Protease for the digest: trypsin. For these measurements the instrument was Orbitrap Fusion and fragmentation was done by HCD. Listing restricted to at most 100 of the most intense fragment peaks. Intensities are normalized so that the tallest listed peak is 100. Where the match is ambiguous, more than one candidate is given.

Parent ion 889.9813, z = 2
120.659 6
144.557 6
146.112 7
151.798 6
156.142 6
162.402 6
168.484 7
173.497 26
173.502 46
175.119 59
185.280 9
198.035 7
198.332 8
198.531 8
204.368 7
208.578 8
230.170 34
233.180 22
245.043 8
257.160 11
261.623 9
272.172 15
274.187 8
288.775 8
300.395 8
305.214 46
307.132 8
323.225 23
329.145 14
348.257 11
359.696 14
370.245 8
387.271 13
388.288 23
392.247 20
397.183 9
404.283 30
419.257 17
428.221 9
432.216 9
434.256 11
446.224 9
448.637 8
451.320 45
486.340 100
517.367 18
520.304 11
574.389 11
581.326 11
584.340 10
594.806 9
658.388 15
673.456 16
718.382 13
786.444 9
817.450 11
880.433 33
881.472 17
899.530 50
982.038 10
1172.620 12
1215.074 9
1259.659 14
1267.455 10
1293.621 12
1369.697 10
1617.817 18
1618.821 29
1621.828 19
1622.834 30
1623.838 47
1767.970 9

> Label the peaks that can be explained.
175.119,y1
274.187,y2
387.271,y3
486.340,y4
658.388,y6
786.444,y7
899.530,y8
1172.620,y11
1259.659,y12
392.247,b1
520.304,b2
880.433,b6
1293.621,b10
257.160,y2-17
370.245,y3-17
584.340,y5-17
1369.697,y13-18
881.472,p-17^2
305.214,tag ion

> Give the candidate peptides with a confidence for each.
{"(tmtpro)-SQSGTDLQGDVIVR": "99%"}

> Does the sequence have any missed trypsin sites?
None were missed.

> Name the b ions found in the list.
b1, b2, b6 and b10.

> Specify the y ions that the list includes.
y1, y2, y3, y4, y6, y7, y8, y11 and y12.